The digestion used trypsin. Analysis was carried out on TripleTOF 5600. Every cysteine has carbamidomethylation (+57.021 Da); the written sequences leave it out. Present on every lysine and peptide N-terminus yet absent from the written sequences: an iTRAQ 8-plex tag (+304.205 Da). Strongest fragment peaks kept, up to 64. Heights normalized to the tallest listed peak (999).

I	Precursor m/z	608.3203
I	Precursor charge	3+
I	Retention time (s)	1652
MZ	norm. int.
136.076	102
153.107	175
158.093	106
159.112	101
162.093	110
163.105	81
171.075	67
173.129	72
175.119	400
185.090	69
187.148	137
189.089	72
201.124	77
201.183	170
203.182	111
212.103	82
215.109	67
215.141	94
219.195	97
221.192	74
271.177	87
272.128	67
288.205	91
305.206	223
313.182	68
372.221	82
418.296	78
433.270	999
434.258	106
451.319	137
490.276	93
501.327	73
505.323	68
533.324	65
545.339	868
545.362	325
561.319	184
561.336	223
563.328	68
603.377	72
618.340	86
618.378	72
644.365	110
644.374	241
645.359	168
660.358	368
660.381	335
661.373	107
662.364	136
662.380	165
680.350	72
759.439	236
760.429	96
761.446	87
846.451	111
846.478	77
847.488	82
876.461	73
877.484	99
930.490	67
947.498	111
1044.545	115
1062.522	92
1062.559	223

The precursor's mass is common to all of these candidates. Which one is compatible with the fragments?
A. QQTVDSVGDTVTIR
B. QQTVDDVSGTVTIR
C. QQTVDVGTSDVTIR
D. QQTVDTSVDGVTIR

Answer D: QQTVDTSVDGVTIR. Count of matched b and y ions: 9 for A, 9 for B, 9 for C and 13 for D.

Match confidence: high, 99%
Fragment matches: 158.093 = y1-NH3, 171.075 = internal TS-H2O, 173.129 = internal TV-CO, 175.119 = y1, 189.089 = internal TS, 201.124 = internal TV, 215.141 = internal TI, 271.177 = y2-NH3, 288.205 = y2, 372.221 = y3-NH3, 433.270 = b1, 545.339 = y5, 561.336 = b2, 644.365 = b3-H2O, 645.359 = b3-NH3, 660.358 = y6, 662.380 = b3, 759.439 = y7, 761.446 = b4, 846.478 = y8, 847.488 = y8 M+1, 876.461 = b5, 930.490 = y9-NH3, 947.498 = y9, 1044.545 = y10-H2O, 1062.559 = y10